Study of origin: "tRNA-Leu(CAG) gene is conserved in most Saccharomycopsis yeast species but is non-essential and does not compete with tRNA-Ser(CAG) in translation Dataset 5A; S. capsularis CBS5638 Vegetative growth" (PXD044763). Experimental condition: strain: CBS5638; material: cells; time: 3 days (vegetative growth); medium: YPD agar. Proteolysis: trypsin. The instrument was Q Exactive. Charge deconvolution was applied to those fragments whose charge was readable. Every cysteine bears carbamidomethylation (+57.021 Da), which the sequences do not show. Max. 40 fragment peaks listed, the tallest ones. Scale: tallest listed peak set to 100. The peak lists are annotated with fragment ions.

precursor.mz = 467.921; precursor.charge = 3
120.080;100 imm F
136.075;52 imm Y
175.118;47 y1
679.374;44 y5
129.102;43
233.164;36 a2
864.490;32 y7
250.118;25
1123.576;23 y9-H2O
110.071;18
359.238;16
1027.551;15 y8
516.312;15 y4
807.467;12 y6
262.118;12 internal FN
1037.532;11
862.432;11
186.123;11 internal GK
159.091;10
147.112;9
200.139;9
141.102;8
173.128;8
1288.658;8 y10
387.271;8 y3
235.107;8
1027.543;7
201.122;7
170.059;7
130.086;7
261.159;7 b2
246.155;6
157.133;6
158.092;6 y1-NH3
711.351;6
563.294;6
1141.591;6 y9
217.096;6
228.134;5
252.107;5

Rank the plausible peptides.
LFNYGKYEVLR (very strong, 99%)